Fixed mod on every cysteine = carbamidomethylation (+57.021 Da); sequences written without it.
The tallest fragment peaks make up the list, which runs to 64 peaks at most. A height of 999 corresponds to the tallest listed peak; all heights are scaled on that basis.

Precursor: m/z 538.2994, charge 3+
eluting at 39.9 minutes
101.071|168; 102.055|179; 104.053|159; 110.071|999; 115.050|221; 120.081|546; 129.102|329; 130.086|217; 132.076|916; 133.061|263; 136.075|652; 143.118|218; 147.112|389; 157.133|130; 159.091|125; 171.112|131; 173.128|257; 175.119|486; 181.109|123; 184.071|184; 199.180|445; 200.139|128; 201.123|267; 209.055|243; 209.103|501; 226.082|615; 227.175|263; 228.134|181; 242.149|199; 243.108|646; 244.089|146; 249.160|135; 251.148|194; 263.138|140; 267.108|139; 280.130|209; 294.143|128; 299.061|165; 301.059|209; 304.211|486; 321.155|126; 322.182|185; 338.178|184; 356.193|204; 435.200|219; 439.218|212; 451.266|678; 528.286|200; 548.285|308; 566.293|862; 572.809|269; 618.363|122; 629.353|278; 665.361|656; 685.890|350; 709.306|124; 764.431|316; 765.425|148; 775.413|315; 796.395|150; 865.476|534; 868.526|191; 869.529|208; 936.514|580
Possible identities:
#1 NQLLAHATVVDLYR [99%]
Modified residues: none | Error: +1.9 ppm | Matched intensity: 57% | Cleavages seen: 11 of 13
Peak assignments:
mz,ion
175.12,y1
338.18,y2
451.27,y3
566.29,y4
665.36,y5
764.43,y6
865.48,y7
936.51,y8
572.81,y10^2
629.35,y11^2
685.89,y12^2
243.11,b2
356.19,b3
321.16,y2-17
548.29,y4-18
528.29,y9-18^2
226.08,b2-17
173.13,int TV-28
181.11,int AH-28
199.18,int LL-28
201.12,int TV
209.10,int AH
227.18,int LL
242.15,int QL
101.07,immonium Q
110.07,immonium H
136.08,immonium Y

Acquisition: The sample originates from Arabidopsis thaliana. Experimental condition: material: anthers; time: flower stage 12-15; genotype: QQS overexpression (35S:QQS-GFP); extract: anti-GFP immunoprecipitation. Digested with trypsin. Acquisition: HCD on LTQ.